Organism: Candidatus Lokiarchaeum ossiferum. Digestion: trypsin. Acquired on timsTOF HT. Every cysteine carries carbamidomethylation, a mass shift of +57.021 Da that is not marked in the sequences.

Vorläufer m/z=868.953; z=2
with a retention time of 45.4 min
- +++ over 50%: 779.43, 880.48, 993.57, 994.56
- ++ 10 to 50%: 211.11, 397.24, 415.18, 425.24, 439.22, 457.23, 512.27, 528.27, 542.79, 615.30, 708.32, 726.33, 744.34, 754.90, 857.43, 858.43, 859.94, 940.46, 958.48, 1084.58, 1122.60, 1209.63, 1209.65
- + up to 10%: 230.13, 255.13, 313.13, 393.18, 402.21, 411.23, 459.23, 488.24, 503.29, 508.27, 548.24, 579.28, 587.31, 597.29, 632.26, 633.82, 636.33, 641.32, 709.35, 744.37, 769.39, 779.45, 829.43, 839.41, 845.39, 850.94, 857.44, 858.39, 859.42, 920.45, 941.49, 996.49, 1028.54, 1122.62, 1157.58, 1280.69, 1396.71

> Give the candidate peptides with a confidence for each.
{"EVIDASELTPAVTTYK": 0.99}

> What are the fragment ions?
m/z 211.11: b2-H2O+
m/z 411.23: y3+
m/z 439.22: b4-H2O+
m/z 457.23: b4+
m/z 512.27: y4+
m/z 528.27: b5+
m/z 597.29: b6-H2O+
m/z 615.30: b6+
m/z 726.33: b7-H2O+
m/z 744.34: b7+
m/z 754.90: y14++
m/z 779.43: y7+
m/z 829.43: a8+
m/z 839.41: b8-H2O+
m/z 857.43: b8+
m/z 859.94: p-H2O++
m/z 880.48: y8+
m/z 940.46: b9-H2O+
m/z 958.48: b9+
m/z 993.57: y9+
m/z 994.56: y9+ iso1
m/z 1122.60: y10+
m/z 1209.63: y11+
m/z 1280.69: y12+

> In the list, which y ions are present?
y3, y4, y7, y8, y9, y10, y11, y12 and y14.

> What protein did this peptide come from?
Immunoglobulin G-binding protein G (spg, P06654, Streptococcus sp.), residues 285 to 300.

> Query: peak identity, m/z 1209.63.
The identity of the m/z 1209.63 peak is y11+: the last 11 residues (SELTPAVTTYK), charge 1+.

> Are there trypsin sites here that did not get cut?
None present.